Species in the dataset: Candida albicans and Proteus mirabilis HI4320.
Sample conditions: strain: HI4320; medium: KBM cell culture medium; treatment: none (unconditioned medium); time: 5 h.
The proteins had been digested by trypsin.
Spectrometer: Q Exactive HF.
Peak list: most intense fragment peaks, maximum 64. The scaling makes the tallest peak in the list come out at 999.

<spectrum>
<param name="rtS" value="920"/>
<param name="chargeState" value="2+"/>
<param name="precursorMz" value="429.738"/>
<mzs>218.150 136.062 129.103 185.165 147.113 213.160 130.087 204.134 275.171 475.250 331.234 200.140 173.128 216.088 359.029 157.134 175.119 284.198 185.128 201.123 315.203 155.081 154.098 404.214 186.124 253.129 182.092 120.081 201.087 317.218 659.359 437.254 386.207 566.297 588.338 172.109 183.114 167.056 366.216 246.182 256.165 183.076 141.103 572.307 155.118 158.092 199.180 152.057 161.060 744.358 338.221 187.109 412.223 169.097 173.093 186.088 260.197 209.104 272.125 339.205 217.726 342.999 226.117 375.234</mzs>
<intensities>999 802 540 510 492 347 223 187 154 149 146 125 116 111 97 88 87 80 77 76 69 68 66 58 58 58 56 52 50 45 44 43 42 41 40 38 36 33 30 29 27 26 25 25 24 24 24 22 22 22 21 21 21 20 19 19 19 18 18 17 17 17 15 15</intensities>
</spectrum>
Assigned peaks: 147.11 (y1 +K) | 204.13 (y2 +G) | 275.17 (y3 +A) | 404.21 (y4 +E) | 475.25 (y5 +A) | 588.34 (y6 +L) | 129.10 (y1-H2O) | 130.09 (y1-NH3) | 186.12 (y2-H2O) | 187.11 (y2-NH3) | 386.21 (y4-H2O) | 182.09 (b2-H2O) | 183.08 (b2-NH3) | 253.13 (b3-H2O) | 366.22 (b4-H2O) | 437.25 (b5-H2O) | 566.30 (b6-H2O) | 172.11 (a2) | 256.17 (internal AAL) | 272.13 (internal AEA)
Ranking:
1. QAALAEAGK (very high)
Mods: none
Molecular formula: C36H63N11O13
Calculated mass: 857.4607 Da
Share of listed intensity explained: 34%
From protein: Peptidyl-prolyl cis-trans isomerase (fklB, B4F285)
Protein positions: 77-85
Measured neutral mass: 857.461 Da